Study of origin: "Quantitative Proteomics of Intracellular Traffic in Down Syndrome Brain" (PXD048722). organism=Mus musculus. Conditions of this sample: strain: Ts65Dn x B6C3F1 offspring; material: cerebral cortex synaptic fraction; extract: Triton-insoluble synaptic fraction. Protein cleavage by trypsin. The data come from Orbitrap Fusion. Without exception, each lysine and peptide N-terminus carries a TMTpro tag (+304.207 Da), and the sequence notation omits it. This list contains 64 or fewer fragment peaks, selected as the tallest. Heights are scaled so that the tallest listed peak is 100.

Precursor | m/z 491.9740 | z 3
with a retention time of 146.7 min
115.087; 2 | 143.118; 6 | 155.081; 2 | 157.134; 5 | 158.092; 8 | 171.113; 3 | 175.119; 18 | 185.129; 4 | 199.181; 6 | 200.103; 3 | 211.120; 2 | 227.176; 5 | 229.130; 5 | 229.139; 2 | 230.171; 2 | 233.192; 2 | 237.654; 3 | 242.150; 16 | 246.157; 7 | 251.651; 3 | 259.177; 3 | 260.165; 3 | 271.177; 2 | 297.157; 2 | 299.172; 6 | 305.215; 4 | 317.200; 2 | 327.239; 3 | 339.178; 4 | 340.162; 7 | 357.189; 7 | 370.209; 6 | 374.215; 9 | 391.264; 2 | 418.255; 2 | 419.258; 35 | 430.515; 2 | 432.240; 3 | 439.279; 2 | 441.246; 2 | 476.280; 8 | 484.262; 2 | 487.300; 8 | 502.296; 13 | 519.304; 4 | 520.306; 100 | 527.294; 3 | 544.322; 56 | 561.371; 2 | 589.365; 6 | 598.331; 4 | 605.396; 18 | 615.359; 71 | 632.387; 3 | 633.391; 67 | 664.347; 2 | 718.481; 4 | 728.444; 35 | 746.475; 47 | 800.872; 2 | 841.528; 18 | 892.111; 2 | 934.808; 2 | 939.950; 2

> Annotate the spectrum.
b2 520.31, y6 615.36, b3 633.39, y5 544.32, b4 746.48, b1 419.26, y7 728.44, y1 175.12, y8 841.53, a3 605.40, int(LQ) 242.15, b2-H2O 502.30, y3 374.22, y4 487.30, y1-NH3 158.09, y3-NH3 357.19, y2 246.16, int(AGLQ) 370.21, int(GLQ) 299.17, int(GL-CO) 143.12, int(LL-CO) 199.18, int(LL) 227.18, y2-NH3 229.13, int(IA-CO) 157.13, a4 718.48, y6-NH3 598.33, int(IA) 185.13, whole tag 305.22, y5-NH3 527.29, int(GL) 171.11, int(QA) 200.10, a1 391.26

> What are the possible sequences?
NTLLIAGLQAR, 0.99

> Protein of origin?
Dolichyl-diphosphooligosaccharide--protein glycosyltransferase 48 kDa subunit (Ddost, O54734), residues 225 to 235.